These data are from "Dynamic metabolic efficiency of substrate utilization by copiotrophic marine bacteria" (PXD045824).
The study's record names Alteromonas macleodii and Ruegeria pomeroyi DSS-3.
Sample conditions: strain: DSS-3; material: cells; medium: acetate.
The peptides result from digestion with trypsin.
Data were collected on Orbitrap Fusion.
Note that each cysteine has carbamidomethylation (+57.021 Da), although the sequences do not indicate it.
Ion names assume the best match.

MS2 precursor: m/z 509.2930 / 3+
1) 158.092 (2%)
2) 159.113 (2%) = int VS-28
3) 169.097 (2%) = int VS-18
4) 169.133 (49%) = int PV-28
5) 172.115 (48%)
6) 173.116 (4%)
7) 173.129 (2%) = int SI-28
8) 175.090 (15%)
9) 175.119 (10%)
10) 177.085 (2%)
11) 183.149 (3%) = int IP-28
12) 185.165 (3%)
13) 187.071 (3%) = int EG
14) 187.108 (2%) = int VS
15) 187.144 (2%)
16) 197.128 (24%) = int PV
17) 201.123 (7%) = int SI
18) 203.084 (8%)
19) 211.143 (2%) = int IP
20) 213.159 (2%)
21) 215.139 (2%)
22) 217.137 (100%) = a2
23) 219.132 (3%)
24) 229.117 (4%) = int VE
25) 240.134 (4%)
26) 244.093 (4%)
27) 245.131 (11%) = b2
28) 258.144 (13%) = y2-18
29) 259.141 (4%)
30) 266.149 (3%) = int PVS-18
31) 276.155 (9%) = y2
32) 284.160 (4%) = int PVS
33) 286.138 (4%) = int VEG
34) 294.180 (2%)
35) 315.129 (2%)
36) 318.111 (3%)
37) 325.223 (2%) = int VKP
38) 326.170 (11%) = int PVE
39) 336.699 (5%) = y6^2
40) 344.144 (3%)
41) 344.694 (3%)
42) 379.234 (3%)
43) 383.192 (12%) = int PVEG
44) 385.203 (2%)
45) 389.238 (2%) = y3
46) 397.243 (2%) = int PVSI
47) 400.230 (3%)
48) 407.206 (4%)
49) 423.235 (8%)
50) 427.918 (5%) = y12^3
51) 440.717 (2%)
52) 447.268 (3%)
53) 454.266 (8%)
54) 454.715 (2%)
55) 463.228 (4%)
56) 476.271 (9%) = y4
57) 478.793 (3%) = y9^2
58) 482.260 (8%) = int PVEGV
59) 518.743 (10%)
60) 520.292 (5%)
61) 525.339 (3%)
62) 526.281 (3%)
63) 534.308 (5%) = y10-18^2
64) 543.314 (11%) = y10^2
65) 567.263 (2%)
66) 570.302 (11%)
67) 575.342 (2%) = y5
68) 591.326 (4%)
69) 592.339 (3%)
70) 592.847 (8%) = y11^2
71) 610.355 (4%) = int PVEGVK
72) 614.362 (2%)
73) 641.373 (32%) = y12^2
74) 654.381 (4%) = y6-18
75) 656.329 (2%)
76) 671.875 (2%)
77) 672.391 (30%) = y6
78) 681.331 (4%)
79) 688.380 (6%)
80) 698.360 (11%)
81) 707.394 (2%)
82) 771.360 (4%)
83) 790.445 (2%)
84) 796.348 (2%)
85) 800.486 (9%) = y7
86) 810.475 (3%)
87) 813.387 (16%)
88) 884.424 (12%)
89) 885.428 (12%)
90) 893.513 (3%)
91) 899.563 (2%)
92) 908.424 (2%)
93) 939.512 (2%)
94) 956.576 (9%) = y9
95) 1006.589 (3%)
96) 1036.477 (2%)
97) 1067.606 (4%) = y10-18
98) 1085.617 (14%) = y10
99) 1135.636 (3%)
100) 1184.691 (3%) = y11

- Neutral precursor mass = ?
  M = (m/z − 1.00728) × 3 = 1524.857 Da.

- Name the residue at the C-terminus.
  Lysine, i.e. K.

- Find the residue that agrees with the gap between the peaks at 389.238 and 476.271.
  The spacing comes out at 87.033. That corresponds to serine (S), residue mass 87.032.

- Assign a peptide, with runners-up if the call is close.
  {"MIPVEGVKPVSIEK": 0.99}
Likely also present: MADQFFTR/2 at m/z 508.24, with 175.12 y1; 203.08 b2; 318.11 b3; 423.24 y3; 570.30 y4; 698.36 y5; 813.39 y6; 884.42 y7